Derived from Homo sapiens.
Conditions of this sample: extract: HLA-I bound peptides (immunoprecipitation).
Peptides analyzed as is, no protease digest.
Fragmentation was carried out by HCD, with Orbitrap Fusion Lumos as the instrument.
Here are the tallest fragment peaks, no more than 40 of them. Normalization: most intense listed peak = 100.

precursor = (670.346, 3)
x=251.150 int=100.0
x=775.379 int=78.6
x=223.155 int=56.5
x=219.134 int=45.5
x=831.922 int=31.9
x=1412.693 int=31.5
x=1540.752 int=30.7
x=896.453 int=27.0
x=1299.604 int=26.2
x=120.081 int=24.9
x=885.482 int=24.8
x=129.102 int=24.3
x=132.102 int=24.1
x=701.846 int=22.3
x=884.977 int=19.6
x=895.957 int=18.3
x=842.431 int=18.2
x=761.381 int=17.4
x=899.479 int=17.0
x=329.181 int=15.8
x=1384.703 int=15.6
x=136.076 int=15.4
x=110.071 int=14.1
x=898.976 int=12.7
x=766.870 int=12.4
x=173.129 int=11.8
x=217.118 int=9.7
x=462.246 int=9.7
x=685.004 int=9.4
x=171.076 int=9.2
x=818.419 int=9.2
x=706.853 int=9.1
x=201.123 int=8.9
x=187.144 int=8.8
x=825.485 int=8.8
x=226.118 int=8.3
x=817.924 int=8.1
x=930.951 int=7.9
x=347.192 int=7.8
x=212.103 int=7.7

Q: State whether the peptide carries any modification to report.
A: Nope.

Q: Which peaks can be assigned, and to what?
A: 110.071 is Imm-H; 120.081 is Imm-F; 132.102 is y1; 201.123 is y2-H2O; 212.103 is int PN; 219.134 is y2; 223.155 is a2; 251.150 is b2; 329.181 is y3-H2O; 347.192 is y3; 462.246 is b4; 701.846 is b12(2+); 761.381 is y7-NH3; 766.870 is b13-NH3(2+); 775.379 is b13(2+); 818.419 is b7; 831.922 is b14(2+); 895.957 is b15(2+); 896.453 is b15(2+) isotope; 930.951 is b16-NH3(2+)

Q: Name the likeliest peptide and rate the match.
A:
1. HLPNLNEEQRNGFIQSL	high